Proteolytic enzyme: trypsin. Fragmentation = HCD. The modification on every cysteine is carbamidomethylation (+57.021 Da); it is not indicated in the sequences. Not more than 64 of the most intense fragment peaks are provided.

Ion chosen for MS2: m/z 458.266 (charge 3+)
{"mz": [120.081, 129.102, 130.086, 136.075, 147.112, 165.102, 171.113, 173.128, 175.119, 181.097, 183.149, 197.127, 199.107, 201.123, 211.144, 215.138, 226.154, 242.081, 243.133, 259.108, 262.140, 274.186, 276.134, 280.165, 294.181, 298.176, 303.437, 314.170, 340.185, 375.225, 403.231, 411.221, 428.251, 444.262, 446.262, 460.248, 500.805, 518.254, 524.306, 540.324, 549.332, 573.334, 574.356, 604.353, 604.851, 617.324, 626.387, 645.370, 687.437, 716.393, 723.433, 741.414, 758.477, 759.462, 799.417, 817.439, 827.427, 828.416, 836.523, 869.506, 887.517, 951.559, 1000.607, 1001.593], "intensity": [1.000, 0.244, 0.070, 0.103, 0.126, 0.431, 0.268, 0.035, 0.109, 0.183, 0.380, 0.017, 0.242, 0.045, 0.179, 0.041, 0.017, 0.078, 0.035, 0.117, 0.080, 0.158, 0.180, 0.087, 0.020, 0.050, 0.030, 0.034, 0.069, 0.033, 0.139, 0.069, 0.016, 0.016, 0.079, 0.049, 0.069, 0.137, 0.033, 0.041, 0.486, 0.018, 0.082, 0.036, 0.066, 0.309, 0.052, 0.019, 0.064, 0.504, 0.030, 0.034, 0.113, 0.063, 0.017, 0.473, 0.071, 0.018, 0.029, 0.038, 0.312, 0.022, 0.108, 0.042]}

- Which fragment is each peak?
  y1 147.11, y2 262.14, y3 375.23, y4 446.26, y5 574.36, y6 687.44, y7 758.48, y8 887.52, y8++ 444.26, y9 1000.61, y9++ 500.81, y10++ 549.33, b2 276.13, y1-H2O 129.10, y1-NH3 130.09, y4-H2O 428.25, y8-H2O 869.51, y10-H2O++ 540.32, y11-H2O++ 604.35, y11-NH3++ 604.85, b2-NH3 259.11, internal-LEA 314.17, internal-PLE 340.19, internal-PLEA 411.22, internal-PLEAL 524.31, Imm-F 120.08

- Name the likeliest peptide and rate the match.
  1. FQPLEALKAIDK - 0.99

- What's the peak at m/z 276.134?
  The signal at m/z 276.134 is annotated b2: the first 2 residues (FQ), charge 1+.

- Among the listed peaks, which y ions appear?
  y1, y2, y3, y4, y5, y6, y7, y8, y9 and y10.

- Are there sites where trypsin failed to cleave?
  The missed-cleavage count is 1, with no cut after K8.